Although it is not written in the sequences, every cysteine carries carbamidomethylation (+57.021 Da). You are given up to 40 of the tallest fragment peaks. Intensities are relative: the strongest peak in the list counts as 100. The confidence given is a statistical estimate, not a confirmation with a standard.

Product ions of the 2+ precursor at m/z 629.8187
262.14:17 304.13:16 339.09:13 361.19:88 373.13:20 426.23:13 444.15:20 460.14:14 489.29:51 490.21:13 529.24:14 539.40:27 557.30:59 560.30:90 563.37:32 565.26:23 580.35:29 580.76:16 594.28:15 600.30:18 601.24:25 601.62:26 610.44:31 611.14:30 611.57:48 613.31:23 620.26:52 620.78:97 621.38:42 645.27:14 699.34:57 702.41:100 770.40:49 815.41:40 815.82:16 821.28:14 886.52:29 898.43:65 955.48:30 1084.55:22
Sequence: VSDAALAAAQGER [near certain]
PTMs: none
Elemental formula: C51H87N17O20
Calculated mass: 1257.6313 Da
Explained intensity: 66%
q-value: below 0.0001
Protein match: START domain-containing protein (AB1Y20_013894, A0AB34IE96)
Position in protein: 213-225
Organism: Prymnesium parvum
Residues the ladder does not order: S2-A4
What each peak is:
262.14 17 ?
304.13 16 y2
339.09 13 ?
361.19 88 y3
373.13 20 b4
426.23 13 b5-18
444.15 20 b5
460.14 14 ?
489.29 51 y4
490.21 13 y4 M+1
529.24 14 ?
539.40 27 ?
557.30 59 b6
560.30 90 y5
563.37 32 ?
565.26 23 ?
580.35 29 y12^2
580.76 16 ?
594.28 15 ?
600.30 18 a7
601.24 25 ?
601.62 26 ?
610.44 31 ?
611.14 30 ?
611.57 48 ?
613.31 23 y6-18
620.26 52 ?
620.78 97 precursor-18^2
621.38 42 ?
645.27 14 ?
699.34 57 b8
702.41 100 y7
770.40 49 b9
815.41 40 y8
815.82 16 ?
821.28 14 ?
886.52 29 y9
898.43 65 b10
955.48 30 b11
1084.55 22 b12

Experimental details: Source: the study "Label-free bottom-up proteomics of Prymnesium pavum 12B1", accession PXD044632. Sample species: Prymnesium parvum. The sample: strain: 12B1; material: lyophilized cell pellet; extract: tryptic peptides (urea/SDS lysate). The digestion used trypsin. Instrument: Orbitrap Fusion (fragmentation by CID). Fragment tolerance: 0.5 m/z.